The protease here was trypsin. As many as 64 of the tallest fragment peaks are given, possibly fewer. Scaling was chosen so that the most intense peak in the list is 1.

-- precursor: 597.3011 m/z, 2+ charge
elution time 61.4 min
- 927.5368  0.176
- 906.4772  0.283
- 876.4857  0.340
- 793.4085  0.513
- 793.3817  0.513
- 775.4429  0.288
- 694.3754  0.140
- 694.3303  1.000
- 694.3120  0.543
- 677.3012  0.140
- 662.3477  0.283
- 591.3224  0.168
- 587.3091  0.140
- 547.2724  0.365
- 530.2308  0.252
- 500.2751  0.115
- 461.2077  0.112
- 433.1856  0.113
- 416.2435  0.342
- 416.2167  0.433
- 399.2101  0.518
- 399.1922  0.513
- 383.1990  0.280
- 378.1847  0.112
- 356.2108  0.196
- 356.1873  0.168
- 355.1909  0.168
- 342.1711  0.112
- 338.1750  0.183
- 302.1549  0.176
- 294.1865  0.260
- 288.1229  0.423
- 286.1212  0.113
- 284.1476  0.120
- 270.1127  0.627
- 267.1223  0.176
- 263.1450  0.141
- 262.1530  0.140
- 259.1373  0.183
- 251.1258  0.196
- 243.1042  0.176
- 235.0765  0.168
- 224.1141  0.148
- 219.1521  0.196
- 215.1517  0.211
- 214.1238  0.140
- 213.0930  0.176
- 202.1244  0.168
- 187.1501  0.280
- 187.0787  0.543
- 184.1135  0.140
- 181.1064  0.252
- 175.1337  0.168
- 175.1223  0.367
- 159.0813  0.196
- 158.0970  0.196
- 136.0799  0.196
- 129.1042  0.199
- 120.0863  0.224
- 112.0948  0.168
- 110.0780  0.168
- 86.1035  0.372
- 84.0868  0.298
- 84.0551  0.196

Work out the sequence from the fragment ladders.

The neutral mass of the precursor (m/z 597.3011, 2+) is 1192.588 Da.

From a start of water plus a proton (19.018), the y ions read from the C-terminal end:
y1 175.1223: +156.1045 = R
y2 262.1530: +87.0307 = S
y4 416.2167: +154.0637 = tentatively G + P, order unknown
y5 547.2724: +131.0557 = M
y6 694.3303: +147.0579 = F
y7 793.4085: +99.0782 = V
y8 906.4772: +113.0687 = L/I
From the last y ion to the whole peptide (MH+): 287.12 = tentatively T + W, order unknown

b ladder (N-terminus first), start = proton (1.007):
b(n) 187.0787: +186.0714 = tentatively W, or A + D, or E + G, order unknown
b(n) 288.1229: +101.0442 = T
b(n) 500.2751: +212.1522 = tentatively L/I + V, order unknown

Result: [gap 186.0714]TLVFM[gap 154.0637]SR, incomplete where a mass is shown. Leu and Ile weigh the same, so both are written L.

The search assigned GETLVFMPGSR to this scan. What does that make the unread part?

186.0714 = GE (calculated 186.064)
154.0637 = PG (calculated 154.074)
The peptide's calculated mass is 1192.591 Da.

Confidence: very high
Peak assignments: 694.3303 (y6); 270.1127 (b3-H2O); 187.0787 (b2); 399.1922 (y4-NH3); 793.4085 (y7); 416.2167 (y4); 288.1229 (b3); 175.1223 (y1); 547.2724 (y5); 906.4772 (y8); 383.1990 (b4-H2O); 530.2308 (y5-NH3); 158.0970 (y1-NH3); 159.0813 (a2); 302.1549 (y3-NH3); 262.1530 (y2); 677.3012 (y6-NH3); 500.2751 (b5); 286.1212 (int MPG); 378.1847 (int VFM)